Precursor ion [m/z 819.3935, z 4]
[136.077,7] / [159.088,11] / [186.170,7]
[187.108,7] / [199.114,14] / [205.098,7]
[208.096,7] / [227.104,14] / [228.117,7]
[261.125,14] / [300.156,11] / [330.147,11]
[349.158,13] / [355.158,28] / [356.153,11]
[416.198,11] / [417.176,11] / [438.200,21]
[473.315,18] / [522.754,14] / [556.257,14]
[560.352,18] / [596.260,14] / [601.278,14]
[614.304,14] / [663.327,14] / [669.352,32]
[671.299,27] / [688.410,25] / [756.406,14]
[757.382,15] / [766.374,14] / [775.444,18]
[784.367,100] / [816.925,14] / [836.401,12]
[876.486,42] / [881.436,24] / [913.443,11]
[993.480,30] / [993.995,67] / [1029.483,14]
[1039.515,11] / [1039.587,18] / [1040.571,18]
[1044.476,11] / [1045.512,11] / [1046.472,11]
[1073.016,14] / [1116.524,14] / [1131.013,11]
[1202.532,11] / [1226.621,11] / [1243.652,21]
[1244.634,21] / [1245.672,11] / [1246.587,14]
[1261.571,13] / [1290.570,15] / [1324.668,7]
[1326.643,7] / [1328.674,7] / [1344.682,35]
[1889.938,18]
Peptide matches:
1. DHRDFLPYSSAPEQTWTGFYTSQSGLKR, 0.90
Chemical formula: C147H212N40O46
Bonds covered: 13 of 27
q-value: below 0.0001
Precursor neutral mass: 3273.545 Da
Stretches of unproven order: D1-R3, D4-F5, S9-A11, P12-W16, G18-Y20, G25-R28
Fragment assignments: [(784.367, "b6"), (876.486, "y8"), (1344.682, "y12"), (993.480, "y17(2+)"), (355.158, "internal PEQ"), (671.299, "b5"), (688.410, "y6"), (881.436, "b7"), (1243.652, "y11"), (473.315, "y4"), (560.352, "y5"), (775.444, "y7"), (757.382, "y13-NH3(2+)"), (261.125, "internal PY"), (522.754, "b8(2+)"), (601.278, "b10-NH3(2+)"), (766.374, "b6-H2O"), (227.104, "internal PE"), (1044.476, "b8"), (1226.621, "y11-NH3"), (136.077, "Y immonium"), (205.098, "b3(2+)")]

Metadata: The biological source of the sample is Sus scrofa domesticus. The study compares the proteome of fresh and frozen-thawed boar spermatozoa taken from the cauda epididymis and from the ejaculate of the same boars, which differ in how well they survive freezing. Four sperm sources (fresh and frozen-thawed, epididymal and ejaculated) were quantified by SWATH with three technical replicates each. Conditions of this sample: material: spermatozoa. Digestion protease: trypsin. Instrument used: TripleTOF 5600.